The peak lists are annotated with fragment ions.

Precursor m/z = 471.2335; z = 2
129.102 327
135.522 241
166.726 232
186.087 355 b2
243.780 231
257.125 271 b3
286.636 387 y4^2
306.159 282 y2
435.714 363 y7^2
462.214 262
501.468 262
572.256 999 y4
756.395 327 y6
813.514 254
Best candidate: ANALHEMR
Chance of being right: 99%
Other candidates: none in contention
Mods: none
Chemical formula: C38H64N14O12S
Monoisotopic mass: 940.4549 Da
Precursor error: -2.6 ppm
Taxon: Eubacterium maltosivorans
Measured neutral mass: 940.452 Da
Residues whose order the peaks leave open: H5-E6, M7-R8

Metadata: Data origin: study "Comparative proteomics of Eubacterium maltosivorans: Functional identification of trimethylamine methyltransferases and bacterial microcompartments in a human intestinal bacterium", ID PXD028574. The sample under study is from Eubacterium maltosivorans. Sample details: material: cells; medium: basal medium with 2.5 g/L peptone and 2.5 g/L yeast extract; time: late exponential phase. Proteins were digested with trypsin. Fragmentation was carried out by HCD, with Orbitrap Exploris 480 as the instrument.